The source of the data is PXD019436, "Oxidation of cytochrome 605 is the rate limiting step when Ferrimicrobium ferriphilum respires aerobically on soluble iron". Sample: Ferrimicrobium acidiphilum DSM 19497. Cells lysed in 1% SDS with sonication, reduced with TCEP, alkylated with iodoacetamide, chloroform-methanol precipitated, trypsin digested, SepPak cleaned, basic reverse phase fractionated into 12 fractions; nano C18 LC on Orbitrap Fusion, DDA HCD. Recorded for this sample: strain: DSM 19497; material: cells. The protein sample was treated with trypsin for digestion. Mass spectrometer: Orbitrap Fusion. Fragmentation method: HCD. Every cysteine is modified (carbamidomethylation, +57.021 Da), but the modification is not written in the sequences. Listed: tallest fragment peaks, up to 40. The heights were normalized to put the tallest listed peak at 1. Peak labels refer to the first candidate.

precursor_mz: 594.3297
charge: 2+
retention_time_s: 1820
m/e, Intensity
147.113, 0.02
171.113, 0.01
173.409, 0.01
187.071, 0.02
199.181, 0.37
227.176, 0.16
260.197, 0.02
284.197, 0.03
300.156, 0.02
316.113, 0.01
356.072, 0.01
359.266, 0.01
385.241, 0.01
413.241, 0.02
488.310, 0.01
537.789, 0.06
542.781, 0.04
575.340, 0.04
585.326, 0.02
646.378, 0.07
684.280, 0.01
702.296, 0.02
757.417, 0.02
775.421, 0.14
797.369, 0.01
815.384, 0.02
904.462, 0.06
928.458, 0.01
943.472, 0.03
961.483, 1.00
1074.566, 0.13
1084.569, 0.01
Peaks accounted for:
  147.11 y1 +K
  260.20 y2 +L
  359.27 y3 +V
  488.31 y4 +E
  575.34 y5 +S
  646.38 y6 +A
  775.42 y7 +E
  904.46 y8 +Q[Deamidated]
  961.48 y9 +G
  1074.57 y10 +L
  537.79 y10++
  227.18 b2 +LL
  284.20 b3 +G
  413.24 b4 +Q[Deamidated]
  928.46 b9
  757.42 y7-H2O
  943.47 y9-H2O
  199.18 a2
  585.33 prec-H2O++
  171.11 internal LG
  187.07 internal GQ[Deamidated]
  300.16 internal LGQ[Deamidated]
  316.11 internal GQ[Deamidated]E
Candidate: LLGQ[Deamidated]EASEVLK, 99%
Modified residues: deamidation on Q4
Error: +0.3 ppm
Intensity explained: 93%
Order taken from the database: none